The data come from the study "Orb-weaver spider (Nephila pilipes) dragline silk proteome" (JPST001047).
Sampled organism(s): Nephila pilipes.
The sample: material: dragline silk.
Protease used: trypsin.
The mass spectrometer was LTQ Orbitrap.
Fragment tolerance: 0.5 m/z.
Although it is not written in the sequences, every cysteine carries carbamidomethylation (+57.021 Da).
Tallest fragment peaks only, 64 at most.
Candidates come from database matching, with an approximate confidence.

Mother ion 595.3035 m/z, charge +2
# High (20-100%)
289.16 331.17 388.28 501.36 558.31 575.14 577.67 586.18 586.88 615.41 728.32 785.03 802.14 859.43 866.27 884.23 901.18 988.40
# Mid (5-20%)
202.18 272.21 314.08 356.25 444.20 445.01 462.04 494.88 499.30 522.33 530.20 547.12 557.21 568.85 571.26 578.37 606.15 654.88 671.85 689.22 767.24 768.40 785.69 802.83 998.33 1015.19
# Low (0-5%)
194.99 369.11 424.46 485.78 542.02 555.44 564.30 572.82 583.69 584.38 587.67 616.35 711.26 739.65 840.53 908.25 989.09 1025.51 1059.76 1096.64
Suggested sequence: SNEMLNLVNR [0.99]
Modified residues: none
Molecular formula: C48H84N16O17S
Precursor mass error: +0.3 ppm
Intensity explained: 67%
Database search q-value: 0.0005
Source protein: Major ampullate spidroin 3B variant 1 (MaSp3B1, A0A8X6QY90)
Organism: Nephila pilipes
Residues whose order the peaks leave open: S1-N2
Annotation: 202.18 = b2 | 272.21 = y2-17 | 289.16 = y2 | 314.08 = b3-17 | 331.17 = b3 | 388.28 = y3 | 444.20 = b4-18 | 445.01 = b4-17 | 462.04 = b4 | 494.88 = y8^2 | 501.36 = y4 | 547.12 = a5 | 557.21 = b5-18 | 558.31 = b5-17 | 575.14 = b5 | 586.18 = p-18^2 | 615.41 = y5 | 616.35 = y5+i | 689.22 = b6 | 711.26 = y6-17 | 728.32 = y6 | 802.14 = b7 | 859.43 = y7 | 901.18 = b8 | 988.40 = y8 | 998.33 = b9-17 | 1015.19 = b9